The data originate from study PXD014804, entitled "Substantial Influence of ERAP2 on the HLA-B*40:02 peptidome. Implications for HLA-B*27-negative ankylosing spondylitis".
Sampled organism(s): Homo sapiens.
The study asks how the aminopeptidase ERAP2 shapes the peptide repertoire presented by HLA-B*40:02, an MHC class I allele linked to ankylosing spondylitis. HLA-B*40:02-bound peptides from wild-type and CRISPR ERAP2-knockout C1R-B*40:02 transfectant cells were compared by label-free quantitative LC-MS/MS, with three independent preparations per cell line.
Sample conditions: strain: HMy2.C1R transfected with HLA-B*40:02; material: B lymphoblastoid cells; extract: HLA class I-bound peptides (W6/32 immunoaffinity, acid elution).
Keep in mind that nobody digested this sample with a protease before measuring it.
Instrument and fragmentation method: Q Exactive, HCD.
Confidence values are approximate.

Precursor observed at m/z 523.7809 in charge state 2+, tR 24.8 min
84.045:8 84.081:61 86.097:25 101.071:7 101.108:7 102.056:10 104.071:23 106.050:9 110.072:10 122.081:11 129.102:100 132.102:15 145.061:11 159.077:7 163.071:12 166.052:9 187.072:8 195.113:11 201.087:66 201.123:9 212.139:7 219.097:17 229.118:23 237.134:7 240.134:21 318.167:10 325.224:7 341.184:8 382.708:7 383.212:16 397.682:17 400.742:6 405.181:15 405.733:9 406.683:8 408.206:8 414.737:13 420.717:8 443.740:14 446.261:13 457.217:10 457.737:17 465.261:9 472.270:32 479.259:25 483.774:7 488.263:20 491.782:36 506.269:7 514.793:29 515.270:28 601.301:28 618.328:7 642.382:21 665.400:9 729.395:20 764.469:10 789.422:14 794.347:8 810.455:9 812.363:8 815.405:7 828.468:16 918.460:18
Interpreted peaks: {"219.097": "y2 +EA", "318.167": "y3 +V", "446.261": "y4 +K", "642.382": "y6 +PV", "789.422": "y7 +M[Oxidation]", "918.460": "y8 +E", "405.181": "b3 +KEM[Oxidation]", "601.301": "b5 +PV", "729.395": "b6 +K", "828.468": "b7 +V", "414.737": "b7 2+", "479.259": "b8 2+ +E", "201.087": "y2-H2O", "240.134": "b2-H2O", "341.184": "b3-CH4SO", "665.400": "b6-CH4SO", "764.469": "b7-CH4SO", "810.455": "b7-H2O", "405.733": "b7-H2O 2+", "101.108": "a1", "491.782": "parent-CH4SO 2+", "515.270": "parent-NH3 2+", "325.224": "int. PVK", "84.045": "immonium E-H2O", "84.081": "immonium K-NH3", "102.056": "immonium E"}
Potential peptides:
1. KEM[Oxidation]PVKVEA (0.99)
Mass error: -0.5 ppm
Explained intensity: 47%
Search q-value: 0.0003
Protein: Importin-8 (IPO8, O15397)
Precursor neutral mass: 1045.547 Da
Order not fixed by the main ion series: P4-V5